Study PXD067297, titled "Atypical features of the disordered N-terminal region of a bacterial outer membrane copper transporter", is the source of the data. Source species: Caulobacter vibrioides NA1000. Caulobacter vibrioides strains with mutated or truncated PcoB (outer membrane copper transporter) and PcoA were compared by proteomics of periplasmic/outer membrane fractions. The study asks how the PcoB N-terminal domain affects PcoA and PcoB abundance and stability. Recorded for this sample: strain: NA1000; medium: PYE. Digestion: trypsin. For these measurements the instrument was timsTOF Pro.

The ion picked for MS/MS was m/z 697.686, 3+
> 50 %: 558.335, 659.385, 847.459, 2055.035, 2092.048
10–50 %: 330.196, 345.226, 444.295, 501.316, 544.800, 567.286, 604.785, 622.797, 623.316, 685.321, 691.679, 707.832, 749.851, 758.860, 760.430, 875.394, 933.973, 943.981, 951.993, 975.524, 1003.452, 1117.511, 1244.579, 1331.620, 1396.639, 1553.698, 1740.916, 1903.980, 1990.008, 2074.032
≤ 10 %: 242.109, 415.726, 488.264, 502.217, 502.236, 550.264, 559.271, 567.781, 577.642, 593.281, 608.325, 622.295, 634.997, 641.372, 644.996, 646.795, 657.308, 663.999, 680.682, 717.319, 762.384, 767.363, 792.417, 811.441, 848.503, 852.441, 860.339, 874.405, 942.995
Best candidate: TSYGTLHDQLQSTTGGVLGR, 99%
Modified residues: none; Calculated monoisotopic mass: 2090.0392 Da; Backbone bonds with an ion: 12 of 19; Species: Caulobacter vibrioides; Order taken from the database: Y3-D8, L18-R20
Assignments:
- 345.23: y(3)
- 444.30: y(4)
- 501.32: y(5)
- 558.34: y(6)
- 659.39: y(7)
- 330.20: y(7) 2+
- 760.43: y(8)
- 847.46: y(9)
- 975.52: y(10)
- 488.26: y(10) 2+
- 544.80: y(11) 2+
- 951.99: y(18) 2+
- 635.00: y(18) 3+
- 1990.01: y(19)
- 875.39: b(8)
- 1003.45: b(9)
- 502.24: b(9) 2+
- 1244.58: b(11)
- 622.80: b(11) 2+
- 1331.62: b(12)
- 767.36: b(14) 2+
- 641.37: y(7)-H2O
- 415.73: y(9)-NH3 2+
- 943.00: y(18)-H2O 2+
- 550.26: b(10)-NH3 2+
- 657.31: b(12)-H2O 2+
- 707.83: b(13)-H2O 2+
- 758.86: b(14)-NH3 2+
- 691.68: parent-H2O 3+